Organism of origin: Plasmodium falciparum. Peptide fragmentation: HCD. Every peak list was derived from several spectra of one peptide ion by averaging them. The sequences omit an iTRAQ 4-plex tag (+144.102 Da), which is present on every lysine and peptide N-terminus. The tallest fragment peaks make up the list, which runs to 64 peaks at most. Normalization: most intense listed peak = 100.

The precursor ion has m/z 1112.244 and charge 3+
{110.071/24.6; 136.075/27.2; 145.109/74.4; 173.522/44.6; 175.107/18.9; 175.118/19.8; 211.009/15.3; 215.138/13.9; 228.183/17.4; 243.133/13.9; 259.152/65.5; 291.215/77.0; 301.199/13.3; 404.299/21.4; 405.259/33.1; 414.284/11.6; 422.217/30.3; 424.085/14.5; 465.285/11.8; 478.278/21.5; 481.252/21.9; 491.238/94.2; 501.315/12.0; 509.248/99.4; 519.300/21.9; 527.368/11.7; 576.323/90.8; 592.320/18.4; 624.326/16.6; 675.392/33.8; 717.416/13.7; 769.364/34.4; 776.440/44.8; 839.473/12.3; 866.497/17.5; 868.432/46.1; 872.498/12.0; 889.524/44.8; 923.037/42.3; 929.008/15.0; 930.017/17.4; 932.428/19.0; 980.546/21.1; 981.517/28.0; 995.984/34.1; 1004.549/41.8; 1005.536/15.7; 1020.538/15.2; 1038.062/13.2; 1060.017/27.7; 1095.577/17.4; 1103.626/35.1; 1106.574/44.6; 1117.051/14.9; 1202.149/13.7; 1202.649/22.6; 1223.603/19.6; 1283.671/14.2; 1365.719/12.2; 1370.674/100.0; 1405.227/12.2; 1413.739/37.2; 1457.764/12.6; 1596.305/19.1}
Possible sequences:
1. NYSPYYNTIDDLKDQIVDLTVGNNK (confident, 99%)
Elemental formula: C140[13C]9H232N35[15N]3O48 | Share of listed intensity explained: 67% | Residues whose order the peaks leave open: P4-Y5, N7-I9, K13-D14
Ion assignments: b3 (509.248); b3-18 (491.238); y4 (576.323); y1 (291.215); cleaved tag (145.109); b1 (259.152); y6 (776.440); y7 (889.524); p-17(3+) (1106.574); y14(2+) (923.037); y8 (1004.549); y22(2+) (1413.739); y9 (1103.626); b5 (769.364); b14(2+) (995.984); y5 (675.392); y2 (405.259); b2 (422.217); b15(2+) (1060.017); Imm-Y (136.075); y19(2+) iso1 (1202.649); a3 (481.252); y3 (519.300); y15(2+) (980.546); b18(2+) (1223.603); b6 (932.428); y13(2+) (866.497); y8 iso1 (1005.536); y20(2+) (1283.671); internal TI (215.138); y19(2+) (1202.149); y16(2+) (1038.062); y22-17(2+) (1405.227); y7-17 (872.498); internal DLK (501.315)